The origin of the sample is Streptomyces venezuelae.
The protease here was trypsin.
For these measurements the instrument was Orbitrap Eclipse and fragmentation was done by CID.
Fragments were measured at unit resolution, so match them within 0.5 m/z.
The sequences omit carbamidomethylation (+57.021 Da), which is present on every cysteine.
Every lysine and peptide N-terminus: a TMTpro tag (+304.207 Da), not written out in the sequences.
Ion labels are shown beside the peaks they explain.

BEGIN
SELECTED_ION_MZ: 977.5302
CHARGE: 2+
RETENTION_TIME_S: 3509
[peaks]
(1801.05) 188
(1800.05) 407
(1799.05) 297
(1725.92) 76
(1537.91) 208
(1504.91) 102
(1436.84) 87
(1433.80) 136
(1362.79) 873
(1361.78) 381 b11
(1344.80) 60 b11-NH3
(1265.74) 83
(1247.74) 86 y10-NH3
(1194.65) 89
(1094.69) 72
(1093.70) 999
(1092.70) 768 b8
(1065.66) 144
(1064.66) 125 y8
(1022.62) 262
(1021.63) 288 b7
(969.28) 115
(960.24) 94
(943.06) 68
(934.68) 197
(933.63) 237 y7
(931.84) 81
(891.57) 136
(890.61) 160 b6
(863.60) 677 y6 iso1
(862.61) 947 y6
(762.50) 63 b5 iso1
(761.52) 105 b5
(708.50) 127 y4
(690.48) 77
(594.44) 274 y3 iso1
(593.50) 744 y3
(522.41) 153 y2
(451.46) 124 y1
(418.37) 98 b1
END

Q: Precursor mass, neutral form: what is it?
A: Neutral mass = 2 × (m/z − 1.00728) = 1953.046 Da.

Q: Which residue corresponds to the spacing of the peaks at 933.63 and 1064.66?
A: Spacing 131.03 -> methionine (M), residue mass 131.04.

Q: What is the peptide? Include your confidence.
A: {"LTGNAEMAPGDAAK": "99%"}

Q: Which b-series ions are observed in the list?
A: b1, b5, b6, b7, b8 and b11.

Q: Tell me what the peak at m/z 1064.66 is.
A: The peak at m/z 1064.66 is the ion y8, which here means the last 8 residues (MAPGDAAK), charge 1+.

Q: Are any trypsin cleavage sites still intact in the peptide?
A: Zero.

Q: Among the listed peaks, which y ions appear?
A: y1, y2, y3, y4, y6, y7 and y8.